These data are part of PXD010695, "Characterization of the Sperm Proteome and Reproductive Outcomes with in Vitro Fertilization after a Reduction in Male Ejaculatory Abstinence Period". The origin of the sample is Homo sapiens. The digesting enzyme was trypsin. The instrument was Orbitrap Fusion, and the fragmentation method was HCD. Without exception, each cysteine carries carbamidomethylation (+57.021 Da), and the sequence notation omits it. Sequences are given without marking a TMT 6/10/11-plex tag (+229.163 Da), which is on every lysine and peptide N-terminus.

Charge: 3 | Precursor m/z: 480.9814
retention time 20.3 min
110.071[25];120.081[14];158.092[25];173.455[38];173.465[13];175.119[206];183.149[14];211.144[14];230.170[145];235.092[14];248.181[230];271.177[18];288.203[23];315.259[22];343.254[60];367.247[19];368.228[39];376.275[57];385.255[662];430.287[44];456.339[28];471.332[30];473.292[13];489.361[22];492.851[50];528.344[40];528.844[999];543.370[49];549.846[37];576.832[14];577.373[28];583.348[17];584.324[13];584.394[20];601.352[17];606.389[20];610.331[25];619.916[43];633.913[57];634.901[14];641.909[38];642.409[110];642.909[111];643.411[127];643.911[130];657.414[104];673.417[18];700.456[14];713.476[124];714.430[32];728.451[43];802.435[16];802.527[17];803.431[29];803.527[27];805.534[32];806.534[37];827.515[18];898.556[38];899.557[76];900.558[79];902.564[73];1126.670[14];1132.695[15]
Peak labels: {"y1 +R": 175.119, "y2 +L": 288.203, "y3 +P": 385.255, "y7 2+": 549.846, "b1 +I": 343.254, "b2 +I": 456.339, "b3 +Q": 584.394, "b4 2+ +K": 471.332, "b5 2+ +D": 528.844, "b6 2+ +P": 577.373, "b7 2+ +L": 633.913, "y1-NH3": 158.092, "y2-NH3": 271.177, "y3-H2O": 367.247, "y3-NH3": 368.228, "a1": 315.259, "internal PL-CO": 183.149, "internal PL": 211.144, "internal KD": 473.292, "internal QKD": 601.352, "internal IQKD": 714.430, "whole tag": 230.170}
Rank 1: IIQKDPLR (prob. 0.99)
Chemical formula: C60[13C]8H119N15[15N]2O16
Calculated monoisotopic mass: 1439.9230 Da
Explained intensity: 55%
Bonds covered: 7 of 7
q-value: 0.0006
Protein match: Long-chain fatty acid transport protein 4 (SLC27A4, Q6P1M0)
Position in protein: 451-458
Stretches of unproven order: none